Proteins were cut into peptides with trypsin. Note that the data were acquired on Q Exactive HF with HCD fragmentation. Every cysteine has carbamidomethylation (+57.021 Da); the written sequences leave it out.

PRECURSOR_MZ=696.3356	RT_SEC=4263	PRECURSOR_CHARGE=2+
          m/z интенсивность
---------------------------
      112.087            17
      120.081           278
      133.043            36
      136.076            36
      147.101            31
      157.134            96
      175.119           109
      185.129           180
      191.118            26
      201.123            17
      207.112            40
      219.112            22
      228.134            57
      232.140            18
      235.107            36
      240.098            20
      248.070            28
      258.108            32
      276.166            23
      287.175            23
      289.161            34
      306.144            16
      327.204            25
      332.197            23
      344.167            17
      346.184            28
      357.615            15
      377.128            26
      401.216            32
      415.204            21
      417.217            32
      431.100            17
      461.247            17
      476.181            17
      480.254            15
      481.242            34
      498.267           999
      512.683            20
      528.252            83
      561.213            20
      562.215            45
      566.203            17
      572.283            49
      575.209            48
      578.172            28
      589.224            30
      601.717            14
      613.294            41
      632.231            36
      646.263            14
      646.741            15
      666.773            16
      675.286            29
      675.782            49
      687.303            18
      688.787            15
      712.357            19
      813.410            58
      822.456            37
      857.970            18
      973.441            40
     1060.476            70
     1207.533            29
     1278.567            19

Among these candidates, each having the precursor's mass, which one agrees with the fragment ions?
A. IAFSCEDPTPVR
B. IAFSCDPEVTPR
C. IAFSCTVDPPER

Result: C, IAFSCTVDPPER. A count of matched b and y ions gives 8 for A, 8 for B and 12 for C.

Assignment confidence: confident, 99%
Peak annotations:
ion	m/z
immonium R-NH3	112.087
immonium F	120.081
immonium C(cam)	133.043
a2	157.134
y1	175.119
b2	185.129
AF-CO internal	191.118
TV internal	201.123
FS-CO internal	207.112
AF internal	219.112
FS internal	235.107
SC internal	248.070
AFS internal	306.144
b3	332.197
y3	401.216
CTVD internal	476.181
y4-H2O	480.254
y4-NH3	481.242
y4	498.267
y5	613.294
y6	712.357
y7	813.410
y8	973.441
y9	1060.476
y10	1207.533
y11	1278.567